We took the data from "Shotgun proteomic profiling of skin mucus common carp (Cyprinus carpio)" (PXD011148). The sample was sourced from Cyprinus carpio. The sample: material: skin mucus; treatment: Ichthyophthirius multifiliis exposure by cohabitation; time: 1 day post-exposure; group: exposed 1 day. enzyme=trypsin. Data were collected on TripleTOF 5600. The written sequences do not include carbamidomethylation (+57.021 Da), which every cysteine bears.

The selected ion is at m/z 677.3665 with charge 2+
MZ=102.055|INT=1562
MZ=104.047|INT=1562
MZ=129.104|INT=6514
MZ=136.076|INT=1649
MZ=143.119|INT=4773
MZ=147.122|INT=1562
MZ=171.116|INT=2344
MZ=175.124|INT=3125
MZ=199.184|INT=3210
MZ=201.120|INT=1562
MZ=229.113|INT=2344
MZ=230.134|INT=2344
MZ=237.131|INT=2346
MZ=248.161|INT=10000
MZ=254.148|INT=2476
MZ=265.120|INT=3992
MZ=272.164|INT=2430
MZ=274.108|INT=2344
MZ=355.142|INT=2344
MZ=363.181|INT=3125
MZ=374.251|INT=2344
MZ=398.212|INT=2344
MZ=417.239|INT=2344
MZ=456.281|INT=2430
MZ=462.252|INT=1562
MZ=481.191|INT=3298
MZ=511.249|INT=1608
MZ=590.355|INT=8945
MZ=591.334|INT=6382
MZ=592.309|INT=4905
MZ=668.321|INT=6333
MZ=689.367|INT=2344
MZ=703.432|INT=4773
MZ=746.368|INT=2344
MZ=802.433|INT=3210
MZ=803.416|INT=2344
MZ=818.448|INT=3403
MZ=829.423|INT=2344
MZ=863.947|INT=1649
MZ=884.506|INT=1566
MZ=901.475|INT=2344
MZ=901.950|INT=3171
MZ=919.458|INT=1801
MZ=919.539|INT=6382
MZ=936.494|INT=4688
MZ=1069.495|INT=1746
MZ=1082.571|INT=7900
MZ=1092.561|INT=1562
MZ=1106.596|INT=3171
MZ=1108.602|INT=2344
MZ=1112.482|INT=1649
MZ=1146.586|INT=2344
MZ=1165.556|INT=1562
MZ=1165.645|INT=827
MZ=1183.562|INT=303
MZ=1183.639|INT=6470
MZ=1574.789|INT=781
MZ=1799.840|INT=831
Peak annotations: 136.076 -> imm. Y | 143.119 -> a2 | 248.161 -> y2 | 254.148 -> b3-H2O | 272.164 -> b3 | 363.181 -> y3 | 456.281 -> internal DIKV | 462.252 -> y4 | 481.191 -> internal TYTD | 590.355 -> y5 | 592.309 -> y10++ | 703.432 -> y6 | 746.368 -> b7-H2O | 818.448 -> y7 | 1082.571 -> y9 | 1183.639 -> y10
Ranking:
1. GITYTDIKVDTK (99%)
Bond coverage: 8 of 11 | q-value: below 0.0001 | Neutral mass: 1352.718 Da | Residues the ladder does not order: G1-I2, Y4-T5, T11-K12